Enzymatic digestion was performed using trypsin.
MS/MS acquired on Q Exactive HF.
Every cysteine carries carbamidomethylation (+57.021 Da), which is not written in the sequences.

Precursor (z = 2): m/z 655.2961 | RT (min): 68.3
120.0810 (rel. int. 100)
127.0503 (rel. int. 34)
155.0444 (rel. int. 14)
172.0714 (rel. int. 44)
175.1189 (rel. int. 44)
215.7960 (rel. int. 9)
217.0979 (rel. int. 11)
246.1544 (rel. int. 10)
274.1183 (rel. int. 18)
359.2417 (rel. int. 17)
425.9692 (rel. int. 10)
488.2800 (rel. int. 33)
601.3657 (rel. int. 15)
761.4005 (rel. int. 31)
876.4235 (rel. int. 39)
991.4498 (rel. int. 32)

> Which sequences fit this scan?
GNFDDCLEIAR (prob. 99%)

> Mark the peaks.
| m/z | ion |
|---|---|
| 120.0810 | imm(F) |
| 175.1189 | y1 |
| 172.0714 | b2 |
| 876.4235 | y7 |
| 488.2800 | y4 |
| 991.4498 | y8 |
| 761.4005 | y6 |
| 359.2417 | y3 |
| 601.3657 | y5 |
| 155.0444 | b2-NH3 |
| 246.1544 | y2 |

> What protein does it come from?
Threonine synthase (MTE01_04980, A0A4Y3QIQ6, Microbacterium testaceum), residues 133 to 143 (shared; other genes: 3).

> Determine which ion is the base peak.
The ion imm(F) accounts for m/z 120.0810: the immonium ion of phenylalanine.

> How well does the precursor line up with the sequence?
Calculated m/z 655.2957 implies an error of +0.6 ppm.

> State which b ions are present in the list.
b2.